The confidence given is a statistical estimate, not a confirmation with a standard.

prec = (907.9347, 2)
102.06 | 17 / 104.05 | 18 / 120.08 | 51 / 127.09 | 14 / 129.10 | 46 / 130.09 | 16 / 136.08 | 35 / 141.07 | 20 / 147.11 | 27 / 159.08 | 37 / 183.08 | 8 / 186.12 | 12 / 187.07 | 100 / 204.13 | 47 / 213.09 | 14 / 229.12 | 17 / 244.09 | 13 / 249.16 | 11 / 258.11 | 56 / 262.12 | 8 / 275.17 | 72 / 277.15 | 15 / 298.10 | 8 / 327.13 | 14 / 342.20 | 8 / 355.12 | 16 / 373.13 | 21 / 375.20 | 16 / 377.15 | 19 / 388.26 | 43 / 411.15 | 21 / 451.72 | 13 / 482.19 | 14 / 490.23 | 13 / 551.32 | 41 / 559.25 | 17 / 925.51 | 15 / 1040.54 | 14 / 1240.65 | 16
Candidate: GEADAMSLDGGFIYIAGK (confident, 99%)
Modified residues: none
Molecular formula: C80H123N19O27S
Error: -0.4 ppm
Matched intensity: 82%
Cleavages seen: 11 of 17
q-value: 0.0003
Observed mass: 1813.855 Da
Explained peaks: 102.06 (immonium E) | 104.05 (immonium M) | 120.08 (immonium F) | 129.10 (y(1)-H2O) | 130.09 (y(1)-NH3) | 136.08 (immonium Y) | 147.11 (y(1)) | 159.08 (a(2)) | 186.12 (y(2)-H2O) | 187.07 (b(2)) | 204.13 (y(2)) | 229.12 (int(LD)) | 249.16 (int(IY-CO)) | 258.11 (b(3)) | 262.12 (int(GGF)) | 275.17 (y(3)) | 277.15 (int(IY)) | 355.12 (b(4)-H2O) | 373.13 (b(4)) | 375.20 (int(GGFI)) | 377.15 (int(DGGF)) | 388.26 (y(4)) | 551.32 (y(5)) | 925.51 (y(9)) | 1040.54 (y(10)) | 1240.65 (y(12))

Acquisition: The sample was sourced from Equus caballus. Conditions of this sample: material: synovial fluid; extract: native (no depletion). The protein sample was treated with trypsin for digestion. MS instrument: Q Exactive.